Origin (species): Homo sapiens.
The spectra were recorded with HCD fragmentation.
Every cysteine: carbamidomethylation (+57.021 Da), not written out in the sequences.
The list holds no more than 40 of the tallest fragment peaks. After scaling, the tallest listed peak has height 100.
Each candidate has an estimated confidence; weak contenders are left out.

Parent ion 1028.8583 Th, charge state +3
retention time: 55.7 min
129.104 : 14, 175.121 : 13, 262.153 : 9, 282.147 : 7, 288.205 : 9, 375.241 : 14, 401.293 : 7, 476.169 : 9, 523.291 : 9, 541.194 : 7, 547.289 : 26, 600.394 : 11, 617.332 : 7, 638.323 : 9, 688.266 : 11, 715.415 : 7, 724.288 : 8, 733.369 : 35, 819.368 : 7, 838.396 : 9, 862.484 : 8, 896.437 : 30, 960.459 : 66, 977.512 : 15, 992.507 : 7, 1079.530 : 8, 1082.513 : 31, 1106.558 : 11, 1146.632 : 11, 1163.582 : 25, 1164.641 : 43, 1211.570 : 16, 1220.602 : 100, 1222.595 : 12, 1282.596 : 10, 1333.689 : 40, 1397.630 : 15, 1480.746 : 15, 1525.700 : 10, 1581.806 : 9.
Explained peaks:
175.121 → y1
288.205 → y2
401.293 → y3
600.394 → y5
715.415 → y6
862.484 → y7
977.512 → y8
1106.558 → y9
1163.582 → y10
1220.602 → y11
1333.689 → y12
1480.746 → y13
1581.806 → y14
Rank 1: IQKGVFEVKSTNGDTFLGGEDFDQALLR [probable]
Chemical formula: C137H214N36O45
Monoisotopic mass: 3083.5564 Da
Mass error: -1.1 ppm
Share of listed intensity explained: 38%
Cleavages seen: 13 of 27
Precursor neutral mass: 3083.553 Da
Residues the ladder does not order: I1-D14, Q24-A25